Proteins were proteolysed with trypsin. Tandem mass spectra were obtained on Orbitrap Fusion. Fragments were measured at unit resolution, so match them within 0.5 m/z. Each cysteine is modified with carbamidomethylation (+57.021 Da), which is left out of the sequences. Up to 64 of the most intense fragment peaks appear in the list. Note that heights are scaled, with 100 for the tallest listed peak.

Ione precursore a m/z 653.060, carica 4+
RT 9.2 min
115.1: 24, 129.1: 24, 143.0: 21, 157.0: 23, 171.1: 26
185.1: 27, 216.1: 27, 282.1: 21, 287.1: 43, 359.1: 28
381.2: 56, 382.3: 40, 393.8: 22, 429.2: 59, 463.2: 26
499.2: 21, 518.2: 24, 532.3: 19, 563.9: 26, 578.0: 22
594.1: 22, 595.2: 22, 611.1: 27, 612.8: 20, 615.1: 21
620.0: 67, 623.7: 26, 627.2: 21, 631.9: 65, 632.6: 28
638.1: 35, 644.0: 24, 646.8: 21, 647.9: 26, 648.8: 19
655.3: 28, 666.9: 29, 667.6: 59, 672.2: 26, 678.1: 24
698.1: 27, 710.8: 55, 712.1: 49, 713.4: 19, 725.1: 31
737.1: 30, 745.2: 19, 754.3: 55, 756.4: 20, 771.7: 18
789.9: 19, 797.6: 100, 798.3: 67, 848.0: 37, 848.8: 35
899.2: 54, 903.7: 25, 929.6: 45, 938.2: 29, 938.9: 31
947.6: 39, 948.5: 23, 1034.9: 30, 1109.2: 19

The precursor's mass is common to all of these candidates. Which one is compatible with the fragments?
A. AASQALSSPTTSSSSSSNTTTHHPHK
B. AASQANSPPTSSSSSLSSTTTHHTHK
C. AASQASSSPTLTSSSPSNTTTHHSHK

Choice A, AASQALSSPTTSSSSSSNTTTHHPHK. Count the b and y ions that match: 17 for A, 4 for B and 8 for C.

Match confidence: very strong
Fragment ions: a2 (115.1); y1-18 (129.1); y3 (381.2); b5 (429.2); y4 (518.2); b13^2+ (595.2); y18^3+ (631.9); y5 (655.3); y12^2+ (667.6); y13^2+ (710.8); y14^2+ (754.3); y6 (756.4); y15^2+ (797.6); y16^2+ (848.8); y17^2+ (899.2); y18^2+ (947.6); y20^2+ (1034.9)